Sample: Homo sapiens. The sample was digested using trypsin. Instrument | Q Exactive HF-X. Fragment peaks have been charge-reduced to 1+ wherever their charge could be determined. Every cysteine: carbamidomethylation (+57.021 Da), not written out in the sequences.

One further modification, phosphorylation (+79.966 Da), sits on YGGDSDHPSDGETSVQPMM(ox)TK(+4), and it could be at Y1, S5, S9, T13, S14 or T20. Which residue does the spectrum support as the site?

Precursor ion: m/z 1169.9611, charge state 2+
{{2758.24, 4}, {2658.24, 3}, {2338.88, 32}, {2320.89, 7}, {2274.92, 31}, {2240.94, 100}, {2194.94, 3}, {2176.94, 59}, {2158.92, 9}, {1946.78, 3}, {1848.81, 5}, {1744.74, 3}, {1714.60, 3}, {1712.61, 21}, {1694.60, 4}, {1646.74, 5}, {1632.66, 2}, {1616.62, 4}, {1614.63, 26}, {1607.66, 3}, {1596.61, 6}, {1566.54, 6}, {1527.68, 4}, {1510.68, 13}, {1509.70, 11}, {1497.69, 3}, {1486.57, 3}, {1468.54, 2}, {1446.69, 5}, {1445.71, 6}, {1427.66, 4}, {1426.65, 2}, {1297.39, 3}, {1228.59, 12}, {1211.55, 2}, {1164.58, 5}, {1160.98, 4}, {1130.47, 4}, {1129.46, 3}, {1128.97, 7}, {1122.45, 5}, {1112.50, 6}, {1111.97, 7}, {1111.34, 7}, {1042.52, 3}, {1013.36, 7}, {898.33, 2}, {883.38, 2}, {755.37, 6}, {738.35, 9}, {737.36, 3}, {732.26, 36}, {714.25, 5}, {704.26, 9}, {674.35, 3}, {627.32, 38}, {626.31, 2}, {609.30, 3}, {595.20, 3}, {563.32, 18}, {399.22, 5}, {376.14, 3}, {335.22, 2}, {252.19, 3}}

The assignment to S9 agrees with b(7) at 732.26, y(14) at 1607.66 and y(15) at 1744.74, while the assignment to S5 does not. A fit to b(10) at 1111.34, y(11) at 1228.59 and b(12) at 1297.39 is obtained with S9 and not with T13. Judged by b(10) at 1111.34, y(11) at 1228.59 and b(12) at 1297.39, the fit is to S9 and not to S14. S9 carries the modification: YGGDSDHPS(ph)DGETSVQPMM(ox)TK(+4).

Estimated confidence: 0.95
Assignments: 627.32 [y(5)], 732.26 [b(7)], 1614.63 [b(16)-H3PO4], 1712.61 [b(16)], 563.32 [y(5)-CH4SO], 1228.59 [y(11)], 1509.70 [y(14)-H3PO4], 704.26 [a(7)], 738.35 [y(6)-NH3], 1013.36 [b(10)-H3PO4], 1111.34 [b(10)], 755.37 [y(6)], 1566.54 [b(15)-H2O], 1848.81 [y(17)-H3PO4], 399.22 [y(3)], 1646.74 [y(15)-H3PO4], 714.25 [b(7)-H2O], 1694.60 [b(16)-H2O], 1486.57 [b(15)-H3PO4], 1607.66 [y(14)], 1744.74 [y(15)], 1297.39 [b(12)], 609.30 [y(5)-H2O], 376.14 [PMM(ox) internal], 1946.78 [y(17)], 252.19 [y(2)], 1042.52 [y(9)], 595.20 [b(6)], 737.36 [y(6)-H2O], 898.33 [b(9)-H3PO4], 335.22 [y(3)-CH4SO], 1211.55 [y(11)-NH3]